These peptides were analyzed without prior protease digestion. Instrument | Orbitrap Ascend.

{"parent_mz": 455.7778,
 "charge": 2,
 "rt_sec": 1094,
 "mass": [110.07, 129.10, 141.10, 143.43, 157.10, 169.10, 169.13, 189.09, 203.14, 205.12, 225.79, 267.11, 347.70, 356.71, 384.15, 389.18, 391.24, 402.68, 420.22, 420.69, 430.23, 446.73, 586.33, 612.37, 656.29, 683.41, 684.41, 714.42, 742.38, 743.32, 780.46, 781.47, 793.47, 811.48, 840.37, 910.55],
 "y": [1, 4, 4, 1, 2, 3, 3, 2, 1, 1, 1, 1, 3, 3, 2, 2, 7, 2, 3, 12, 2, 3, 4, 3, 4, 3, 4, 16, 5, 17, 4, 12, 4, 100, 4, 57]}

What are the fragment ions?
205.12 is y2+ | 430.23 is y5+ | 586.33 is y6+ | 714.42 is y7+ | 811.48 is y8+ | 793.47 is b8+ | 169.13 is a2+ | 910.55 is precursor+ | 141.10 is internal-PA-CO | 169.10 is internal-PA

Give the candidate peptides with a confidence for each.
  VPKRPAGSV (almost certain, 99%)

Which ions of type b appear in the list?
b8.

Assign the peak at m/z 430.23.
m/z 430.23: y5+, the last 5 residues (PAGSV), charge 1+.

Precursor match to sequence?
Error +1.6 ppm vs. calculated m/z 455.7771.

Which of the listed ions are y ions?
y2, y5, y6, y7 and y8.